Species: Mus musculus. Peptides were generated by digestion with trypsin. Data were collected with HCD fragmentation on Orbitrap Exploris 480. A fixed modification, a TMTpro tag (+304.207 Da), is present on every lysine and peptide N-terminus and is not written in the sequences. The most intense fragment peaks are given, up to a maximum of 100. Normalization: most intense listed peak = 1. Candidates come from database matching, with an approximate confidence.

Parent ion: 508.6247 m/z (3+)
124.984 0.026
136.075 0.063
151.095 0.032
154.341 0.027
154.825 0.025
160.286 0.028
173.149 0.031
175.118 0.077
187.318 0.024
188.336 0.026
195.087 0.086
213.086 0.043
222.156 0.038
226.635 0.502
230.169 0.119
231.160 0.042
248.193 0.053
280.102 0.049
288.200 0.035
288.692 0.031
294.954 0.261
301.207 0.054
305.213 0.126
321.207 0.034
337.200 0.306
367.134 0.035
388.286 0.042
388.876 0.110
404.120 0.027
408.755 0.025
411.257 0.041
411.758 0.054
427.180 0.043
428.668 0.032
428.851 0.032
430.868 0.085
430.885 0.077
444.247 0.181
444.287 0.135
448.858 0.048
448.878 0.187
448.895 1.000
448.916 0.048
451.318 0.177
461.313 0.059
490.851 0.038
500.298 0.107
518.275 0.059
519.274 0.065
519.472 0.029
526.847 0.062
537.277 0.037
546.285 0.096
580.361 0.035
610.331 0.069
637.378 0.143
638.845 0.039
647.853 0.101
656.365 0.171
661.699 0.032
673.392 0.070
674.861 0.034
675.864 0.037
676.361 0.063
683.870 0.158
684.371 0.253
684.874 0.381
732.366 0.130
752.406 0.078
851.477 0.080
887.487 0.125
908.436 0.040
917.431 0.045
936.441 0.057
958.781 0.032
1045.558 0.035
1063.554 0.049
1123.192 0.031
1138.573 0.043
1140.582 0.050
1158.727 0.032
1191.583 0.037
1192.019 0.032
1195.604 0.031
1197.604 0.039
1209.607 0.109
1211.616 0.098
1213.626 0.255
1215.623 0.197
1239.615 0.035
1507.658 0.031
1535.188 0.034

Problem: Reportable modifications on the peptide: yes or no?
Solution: No, nothing to report.

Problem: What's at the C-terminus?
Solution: K (lysine).

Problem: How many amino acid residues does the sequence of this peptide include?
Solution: 8 residues.

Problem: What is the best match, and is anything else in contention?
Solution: {"RPDVDGEK": 0.99}

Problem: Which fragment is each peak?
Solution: [(451.32, "y1"), (580.36, "y2"), (637.38, "y3"), (752.41, "y4"), (851.48, "y5"), (1063.55, "y7"), (461.31, "b1"), (231.16, "b1 2+"), (673.39, "b3"), (337.20, "b3 2+"), (887.49, "b5"), (444.25, "b5 2+"), (537.28, "b7 2+"), (656.37, "b3-NH3"), (305.21, "whole tag")]

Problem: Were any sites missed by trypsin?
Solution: None present.

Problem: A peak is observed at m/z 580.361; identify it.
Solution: At m/z 580.361 the ion is y2, which denotes the last 2 residues (EK), charge 1+.

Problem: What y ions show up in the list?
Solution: y1, y2, y3, y4, y5 and y7.

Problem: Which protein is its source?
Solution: Small ribosomal subunit protein bS1m (Mrps28, Q9CY16), residues 125 to 132.